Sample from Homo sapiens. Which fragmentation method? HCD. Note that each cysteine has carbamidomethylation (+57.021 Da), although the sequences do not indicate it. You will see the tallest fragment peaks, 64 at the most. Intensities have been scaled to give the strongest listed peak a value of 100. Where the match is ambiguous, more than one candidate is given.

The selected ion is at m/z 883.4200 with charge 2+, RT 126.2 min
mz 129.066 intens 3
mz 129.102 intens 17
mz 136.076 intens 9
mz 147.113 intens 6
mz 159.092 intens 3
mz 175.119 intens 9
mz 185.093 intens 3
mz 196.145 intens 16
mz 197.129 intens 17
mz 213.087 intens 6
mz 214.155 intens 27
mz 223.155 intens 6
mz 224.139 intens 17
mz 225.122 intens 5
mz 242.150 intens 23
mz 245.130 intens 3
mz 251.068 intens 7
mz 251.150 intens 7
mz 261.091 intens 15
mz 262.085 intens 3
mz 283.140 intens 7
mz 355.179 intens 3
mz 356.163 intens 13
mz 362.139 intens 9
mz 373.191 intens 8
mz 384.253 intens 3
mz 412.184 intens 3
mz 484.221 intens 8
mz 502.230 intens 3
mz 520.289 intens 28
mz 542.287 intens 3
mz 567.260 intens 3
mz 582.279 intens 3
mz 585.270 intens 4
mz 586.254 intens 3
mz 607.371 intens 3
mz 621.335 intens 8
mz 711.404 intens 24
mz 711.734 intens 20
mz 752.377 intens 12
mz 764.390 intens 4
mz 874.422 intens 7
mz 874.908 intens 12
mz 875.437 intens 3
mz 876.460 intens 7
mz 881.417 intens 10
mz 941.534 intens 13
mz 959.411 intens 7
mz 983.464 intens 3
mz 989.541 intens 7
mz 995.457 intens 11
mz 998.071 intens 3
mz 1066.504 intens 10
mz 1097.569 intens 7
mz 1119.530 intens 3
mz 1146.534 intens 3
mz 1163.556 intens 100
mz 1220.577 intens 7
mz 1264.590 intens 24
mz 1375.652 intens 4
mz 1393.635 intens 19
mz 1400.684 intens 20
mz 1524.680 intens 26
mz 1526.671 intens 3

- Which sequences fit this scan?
  QLMETPANEMTPTRF (0.99)

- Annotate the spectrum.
  520.289	y4
621.335	y5
752.377	y6
881.417	y7
995.457	y8
1066.504	y9
1163.556	y10
582.279	y10++
1264.590	y11
1393.635	y12
1524.680	y13
242.150	b2
373.191	b3
502.230	b4
1146.534	y10-NH3
1375.652	y12-H2O
224.139	b2-H2O
225.122	b2-NH3
355.179	b3-H2O
356.163	b3-NH3
484.221	b4-H2O
585.270	b5-H2O
586.254	b5-NH3
214.155	a2
874.422	parent-H2O++
874.908	parent-NH3++
245.130	internal LM
261.091	internal ME
283.140	internal PAN
362.139	internal MET
412.184	internal PANE

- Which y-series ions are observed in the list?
  y4, y5, y6, y7, y8, y9, y10, y11, y12 and y13.